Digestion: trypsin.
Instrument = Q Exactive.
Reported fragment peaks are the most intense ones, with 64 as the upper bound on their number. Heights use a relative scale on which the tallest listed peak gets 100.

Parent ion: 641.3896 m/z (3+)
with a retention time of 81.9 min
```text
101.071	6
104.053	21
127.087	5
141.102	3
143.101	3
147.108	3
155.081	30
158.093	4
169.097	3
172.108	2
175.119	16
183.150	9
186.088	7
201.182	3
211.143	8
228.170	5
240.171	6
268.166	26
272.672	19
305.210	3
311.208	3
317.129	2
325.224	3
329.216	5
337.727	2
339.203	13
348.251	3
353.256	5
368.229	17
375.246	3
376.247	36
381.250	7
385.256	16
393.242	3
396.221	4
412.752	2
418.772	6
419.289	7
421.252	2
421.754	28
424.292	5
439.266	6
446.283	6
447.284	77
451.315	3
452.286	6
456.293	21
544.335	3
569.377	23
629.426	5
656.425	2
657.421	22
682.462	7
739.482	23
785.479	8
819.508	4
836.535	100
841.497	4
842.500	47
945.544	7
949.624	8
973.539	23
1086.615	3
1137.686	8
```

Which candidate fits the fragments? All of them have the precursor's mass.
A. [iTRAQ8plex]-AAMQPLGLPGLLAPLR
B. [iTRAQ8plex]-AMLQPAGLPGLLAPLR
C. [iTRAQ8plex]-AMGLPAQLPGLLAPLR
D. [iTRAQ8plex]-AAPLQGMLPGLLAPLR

Answer: D
Matched fragment ions of the b and y series: 13 for A, 12 for B, 12 for C and 18 for D.

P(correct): 99%
Annotation: 101.071 [immonium Q] | 104.053 [immonium M] | 127.087 [PG-CO internal] | 141.102 [AP-CO internal] | 155.081 [PG internal] | 158.093 [y1-NH3] | 169.097 [AP internal] | 175.119 [y1] | 183.150 [PL-CO internal] | 186.088 [QG internal] | 211.143 [PL internal] | 268.166 [LPG internal] | 305.210 [cleaved tag] | 317.129 [QGM internal] | 339.203 [PLQ internal] | 348.251 [a1] | 368.229 [y3-NH3] | 376.247 [b1] | 381.250 [LPGL internal] | 385.256 [y3] | 396.221 [PLQG internal] | 418.772 [y8²⁺] | 419.289 [a2] | 439.266 [y4-NH3] | 447.284 [b2] | 452.286 [PGLLA internal] | 456.293 [y4] | 544.335 [b3] | 569.377 [y5] | 629.426 [a4] | 657.421 [b4] | 682.462 [y6] | 739.482 [y7] | 785.479 [b5] | 819.508 [y8-NH3] | 836.535 [y8] | 842.500 [b6] | 945.544 [a7] | 949.624 [y9] | 973.539 [b7] | 1086.615 [b8] | 1137.686 [y11]